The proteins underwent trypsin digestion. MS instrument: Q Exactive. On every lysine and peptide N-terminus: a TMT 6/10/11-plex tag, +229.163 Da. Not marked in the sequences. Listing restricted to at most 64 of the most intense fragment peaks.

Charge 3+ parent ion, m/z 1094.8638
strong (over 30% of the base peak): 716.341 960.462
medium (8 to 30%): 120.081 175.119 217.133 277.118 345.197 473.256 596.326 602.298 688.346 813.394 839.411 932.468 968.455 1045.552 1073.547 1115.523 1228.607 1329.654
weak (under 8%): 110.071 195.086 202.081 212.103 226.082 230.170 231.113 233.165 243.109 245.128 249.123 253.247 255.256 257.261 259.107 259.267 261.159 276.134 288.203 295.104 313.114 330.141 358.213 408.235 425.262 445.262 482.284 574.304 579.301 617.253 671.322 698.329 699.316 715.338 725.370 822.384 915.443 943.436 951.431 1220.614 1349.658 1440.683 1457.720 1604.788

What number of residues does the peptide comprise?
Peptide length = 25 residues.

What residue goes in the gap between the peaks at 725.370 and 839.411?
The gap is 114.041, which matches asparagine (N), residue mass 114.043.

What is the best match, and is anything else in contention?
DQENPFIFESNQFQTLFENENGHIR
Reliability: very high

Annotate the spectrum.
immonium H 110.071; immonium F 120.081; y1 175.119; int. GH 195.086; int. SN 202.081; int. NP 212.103; int. PF-CO 217.133; cleaved tag 230.170; int. FI-CO 233.165; int. NQ 243.109; int. PF 245.128; int. FE-CO 249.123; int. FE-H2O 259.107; int. FI 261.159; int. QF 276.134; int. FE 277.118; y2 288.203; int. SNQ 330.141; b1 345.197; int. PFI 358.213; y3-NH3 408.235; y3 425.262; a2 445.262; b2 473.256; y4 482.284; a3 574.304; y5-NH3 579.301; y5 596.326; b3 602.298; a4 688.346; b4-H2O 698.329; b4-NH3 699.316; b4 716.341; y6 725.370; b5 813.394; y7-NH3 822.384; y7 839.411; a6 932.468; b6-NH3 943.436; y8-NH3 951.431; b6 960.462; y8 968.455; a7 1045.552; b7 1073.547; y9 1115.523; b8 1220.614; y10 1228.607; y11 1329.654; b9 1349.658; y12-NH3 1440.683; y12 1457.720; y13 1604.788

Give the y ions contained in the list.
y1, y2, y3, y4, y5, y6, y7, y8, y9, y10, y11, y12 and y13.

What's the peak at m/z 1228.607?
The ion observed at m/z 1228.607 is y10. It represents the last 10 residues (LFENENGHIR), charge 1+.